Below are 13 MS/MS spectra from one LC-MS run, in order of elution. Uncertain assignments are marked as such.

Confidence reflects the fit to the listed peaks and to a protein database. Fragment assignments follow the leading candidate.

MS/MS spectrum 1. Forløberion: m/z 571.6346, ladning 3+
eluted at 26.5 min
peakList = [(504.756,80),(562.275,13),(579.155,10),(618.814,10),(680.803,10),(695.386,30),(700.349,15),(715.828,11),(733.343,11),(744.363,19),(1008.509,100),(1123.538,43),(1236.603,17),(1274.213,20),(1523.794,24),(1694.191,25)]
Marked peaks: 504.756 (y8²⁺); 562.275 (y9²⁺); 618.814 (y10²⁺); 695.386 (y5); 700.349 (y11²⁺); 1008.509 (y8); 1123.538 (y9); 1236.603 (y10)
Matches:
- ILSYLDPSEPK(+57.02)HEK (speculative)
- ILSYLDPSEPKH(+57.02)EK (speculative)

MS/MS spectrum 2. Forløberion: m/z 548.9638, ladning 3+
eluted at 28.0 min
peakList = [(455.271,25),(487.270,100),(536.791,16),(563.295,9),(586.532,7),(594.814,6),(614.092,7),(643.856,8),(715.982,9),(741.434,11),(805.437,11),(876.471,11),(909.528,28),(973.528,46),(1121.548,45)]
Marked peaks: 455.271 (y9-CH4SO²⁺); 487.270 (y9²⁺); 536.791 (y10²⁺); 563.295 (y5); 643.856 (y12²⁺); 741.434 (y7-CH4SO); 805.437 (y7); 876.471 (y8); 909.528 (y9-CH4SO); 973.528 (y9)
Matches:
- TGSIVDVPAGK(+57.02)AM(+15.99)LGR (tentative)

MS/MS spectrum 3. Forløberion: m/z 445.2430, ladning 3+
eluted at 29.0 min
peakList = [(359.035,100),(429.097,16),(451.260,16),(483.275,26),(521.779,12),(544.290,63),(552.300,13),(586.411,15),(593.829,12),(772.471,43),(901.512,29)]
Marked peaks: 451.260 (y7²⁺); 544.290 (y9²⁺); 586.411 (y4); 593.829 (y10²⁺); 772.471 (y6); 901.512 (y7)
Matches:
- FVGEEGEK(+57.02)LLR (fair)

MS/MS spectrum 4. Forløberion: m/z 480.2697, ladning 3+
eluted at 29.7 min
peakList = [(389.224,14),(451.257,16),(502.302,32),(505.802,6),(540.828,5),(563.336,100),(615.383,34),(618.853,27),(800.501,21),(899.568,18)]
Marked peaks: 451.257 (y11³⁺); 502.302 (y4); 505.802 (y8-H2O²⁺); 563.336 (y9²⁺); 615.383 (y5); 618.853 (y10-H2O²⁺); 800.501 (y6); 899.568 (y7)
Matches:
- SPEPEVK(+57.02)ILVDR (tentative)

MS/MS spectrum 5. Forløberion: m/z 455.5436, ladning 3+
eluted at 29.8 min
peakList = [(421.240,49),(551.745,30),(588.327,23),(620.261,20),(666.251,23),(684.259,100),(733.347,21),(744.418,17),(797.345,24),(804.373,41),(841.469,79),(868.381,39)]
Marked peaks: 551.745 (y10²⁺); 620.261 (y6-CH4SO); 666.251 (y6-H2O); 684.259 (y6); 733.347 (y7-CH4SO); 797.345 (y7); 868.381 (y8)
Matches:
- YVYAAIGDPM(+15.99)PK + an aluminium ion in place of three protons (+23.958 Da) (site open) (speculative)

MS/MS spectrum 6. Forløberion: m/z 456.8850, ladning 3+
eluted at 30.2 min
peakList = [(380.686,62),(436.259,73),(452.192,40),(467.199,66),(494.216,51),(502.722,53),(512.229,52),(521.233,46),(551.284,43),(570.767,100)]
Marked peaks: 436.259 (y4); 467.199 (b8²⁺); 502.722 (b9²⁺); 512.229 (y9-H2O²⁺); 521.233 (y9²⁺); 551.284 (y5); 570.767 (y10²⁺)
Matches:
- DLVIESHDAAFK, carrying an aluminium ion in place of three protons (+23.958 Da) at an undetermined site (tentative)

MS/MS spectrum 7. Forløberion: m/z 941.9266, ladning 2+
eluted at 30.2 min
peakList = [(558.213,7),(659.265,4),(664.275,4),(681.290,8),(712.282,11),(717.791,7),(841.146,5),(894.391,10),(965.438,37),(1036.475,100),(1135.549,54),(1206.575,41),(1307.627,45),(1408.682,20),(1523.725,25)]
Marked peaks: 558.213 (b6-H2O); 659.265 (b7-H2O); 681.290 (y5); 894.391 (y7); 965.438 (y8); 1036.475 (y9); 1135.549 (y10); 1206.575 (y11); 1307.627 (y12); 1408.682 (y13); 1523.725 (y14)
Matches:
- GTNSDTTAVAANVVM(+31.99)DER (good)
PTMs: dioxidation on M15
Monoisotopic mass: 1881.8374 Da

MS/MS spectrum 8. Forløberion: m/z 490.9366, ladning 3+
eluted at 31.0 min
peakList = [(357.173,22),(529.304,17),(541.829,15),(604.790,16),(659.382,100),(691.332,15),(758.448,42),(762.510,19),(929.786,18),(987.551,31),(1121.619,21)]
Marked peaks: 357.173 (b4); 529.304 (y9²⁺); 659.382 (y5); 758.448 (y6)
Matches:
- AADVGADLVGK(+57.02)IER (speculative)

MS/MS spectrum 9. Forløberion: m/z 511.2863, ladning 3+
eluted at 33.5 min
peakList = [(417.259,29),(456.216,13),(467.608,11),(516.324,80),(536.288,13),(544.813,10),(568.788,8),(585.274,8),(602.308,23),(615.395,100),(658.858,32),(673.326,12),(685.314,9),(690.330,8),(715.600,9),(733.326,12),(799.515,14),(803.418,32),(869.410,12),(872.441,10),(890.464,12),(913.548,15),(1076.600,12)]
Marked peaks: 417.259 (y3); 467.608 (y12³⁺); 516.324 (y4); 615.395 (y5); 673.326 (internal-PNIYNA); 733.326 (b6); 799.515 (y7); 913.548 (y8); 1076.600 (y9)
Matches:
- MPNIYNALVVK(+57.02)GR (fair)

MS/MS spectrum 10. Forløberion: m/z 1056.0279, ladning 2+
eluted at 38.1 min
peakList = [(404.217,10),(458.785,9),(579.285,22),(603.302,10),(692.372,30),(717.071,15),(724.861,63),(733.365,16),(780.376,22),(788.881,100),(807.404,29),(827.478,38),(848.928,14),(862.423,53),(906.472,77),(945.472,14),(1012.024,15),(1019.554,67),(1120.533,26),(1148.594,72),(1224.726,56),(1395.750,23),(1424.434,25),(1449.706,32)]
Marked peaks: 404.217 (y3); 733.365 (y6); 862.423 (y7); 1148.594 (y10)
Matches:
- ESEVM(+15.99)EKLKSAEESLEQK as its M+1 isotope (tentative)

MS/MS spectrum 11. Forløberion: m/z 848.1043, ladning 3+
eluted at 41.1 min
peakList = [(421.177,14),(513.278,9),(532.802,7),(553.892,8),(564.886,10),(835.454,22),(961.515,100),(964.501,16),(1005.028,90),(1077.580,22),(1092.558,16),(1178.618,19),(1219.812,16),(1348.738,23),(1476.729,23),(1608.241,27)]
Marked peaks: 421.177 (b4); 835.454 (y8); 961.515 (y18²⁺); 964.501 (y9); 1005.028 (y19²⁺); 1077.580 (y10); 1178.618 (y11); 1348.738 (y13)
Matches:
- YDAAISPSFIEGLTLEGPIGH(+57.02)AAR (speculative)

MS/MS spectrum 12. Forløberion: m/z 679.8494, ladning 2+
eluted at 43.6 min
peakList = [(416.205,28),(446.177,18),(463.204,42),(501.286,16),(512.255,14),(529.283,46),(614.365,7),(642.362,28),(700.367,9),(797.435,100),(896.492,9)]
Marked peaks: 463.204 (b3); 642.362 (internal-PGFNII); 700.367 (y6); 797.435 (y7); 896.492 (y8)
Matches:
- WFEVPGFNIIH (fair)

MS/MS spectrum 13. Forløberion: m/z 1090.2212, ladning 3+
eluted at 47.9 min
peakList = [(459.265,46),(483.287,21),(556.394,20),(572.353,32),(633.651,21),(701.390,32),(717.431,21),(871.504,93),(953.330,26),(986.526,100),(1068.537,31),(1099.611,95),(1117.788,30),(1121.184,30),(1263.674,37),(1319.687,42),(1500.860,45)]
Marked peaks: 459.265 (y4); 572.353 (y5); 701.390 (y6); 871.504 (y8); 986.526 (y9); 1068.537 (b10); 1099.611 (y10); 1319.687 (y12)
Matches:
- SAPLTVEEQIMTIYTGTNGYLDGLEIGQVR (good)
PTMs: none
Monoisotopic mass: 3267.6333 Da

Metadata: Species: Arabidopsis thaliana. Digest: trypsin. Acquired on Q Exactive.